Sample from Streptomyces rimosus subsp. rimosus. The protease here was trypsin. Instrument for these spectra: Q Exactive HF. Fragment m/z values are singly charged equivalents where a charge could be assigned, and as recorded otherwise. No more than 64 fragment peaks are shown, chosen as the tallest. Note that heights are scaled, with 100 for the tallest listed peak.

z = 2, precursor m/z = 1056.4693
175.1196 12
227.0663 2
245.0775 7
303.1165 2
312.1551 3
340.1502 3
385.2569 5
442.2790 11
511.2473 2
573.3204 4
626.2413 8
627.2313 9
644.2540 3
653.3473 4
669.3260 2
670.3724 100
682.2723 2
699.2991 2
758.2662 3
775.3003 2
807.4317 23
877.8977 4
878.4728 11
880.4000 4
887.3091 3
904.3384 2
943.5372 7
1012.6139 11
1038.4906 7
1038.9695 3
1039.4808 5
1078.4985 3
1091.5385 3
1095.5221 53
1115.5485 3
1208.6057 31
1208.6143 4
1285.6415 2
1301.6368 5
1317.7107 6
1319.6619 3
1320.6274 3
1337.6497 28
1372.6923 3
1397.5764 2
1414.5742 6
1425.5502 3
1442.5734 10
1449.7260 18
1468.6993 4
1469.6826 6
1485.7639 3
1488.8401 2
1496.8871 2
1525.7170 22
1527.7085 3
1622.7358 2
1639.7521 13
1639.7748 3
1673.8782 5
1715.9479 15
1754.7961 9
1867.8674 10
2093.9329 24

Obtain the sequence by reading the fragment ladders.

The precursor at m/z 1056.4693 with charge 2+ has a neutral mass of 2110.924 Da.

y series | from C-terminus | start H2O + H+ (19.018):
y1 175.1196: +156.1018 = R
y3 385.2569: +210.1373 = a gap that may be L/I + P (this step gives no order)
y4 442.2790: +57.0221 = G
y5 573.3204: +131.0414 = M
y6 670.3724: +97.0520 = P
y7 807.4317: +137.0593 = H
y8 878.4728: +71.0411 = A
y10 1095.5221: +217.0493 = a gap that may be C(+57.02) + G (this step gives no order)
y11 1208.6057: +113.0836 = L/I
y12 1337.6497: +129.0440 = E
y13 1468.6993: +131.0496 = M
y14 1525.7170: +57.0177 = G
y15 1639.7521: +114.0351 = N
y16 1754.7961: +115.0440 = D
y17 1867.8674: +113.0713 = L/I
The gap from the last y ion to the whole peptide (MH+) is 244.06, which corresponds to a gap that may be D + E (this step gives no order)

b series read N-terminus first; origin at a proton (1.007):
b2 245.0775: +244.0702 = a gap that may be D + E, or M(+15.99) + P (this step gives no order)
b(n) 644.2540: +399.1765 = a gap of unknown composition
b(n) 775.3003: +131.0463 = M
b(n) 904.3384: +129.0381 = E
b(n) 1442.5734: +538.2350 = a gap of unknown composition

Sequence with mass gaps: [244.0702]LDNGMEL[217.0493]AHPMG[210.1373]R. Leu and Ile weigh the same, so both are written L.

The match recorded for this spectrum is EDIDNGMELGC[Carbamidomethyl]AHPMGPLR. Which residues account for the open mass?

ED accounts for the 244.0702 gap (calc. 244.070).
GC[Carbamidomethyl] accounts for the 217.0493 gap (calc. 217.052).
PL accounts for the 210.1373 gap (calc. 210.137).
The peptide's calculated mass is 2110.923 Da.

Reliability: confident, 99%
Peak identities: 670.3724 y6; 1095.5221 y10; 1208.6057 y11; 1337.6497 y12; 807.4317 y7; 1525.7170 y14; 1639.7521 y15; 175.1196 y1; 442.2790 y4; 878.4728 y8; 1442.5734 b13; 1867.8674 y17; 627.2313 b6-NH3; 1754.7961 y16; 626.2413 b6-H2O; 245.0775 b2; 1414.5742 a13; 385.2569 y3; 1468.6993 y13; 877.8977 y16^2; 653.3473 y6-NH3; 573.3204 y5; 1425.5502 b13-NH3; 340.1502 b3-H2O; 758.2662 b7-NH3; 644.2540 b6; 1320.6274 y12-NH3; 887.3091 b8-NH3; 1078.4985 y10-NH3; 904.3384 b8; 227.0663 b2-H2O; 775.3003 b7; 669.3260 y12^2; 1622.7358 y15-NH3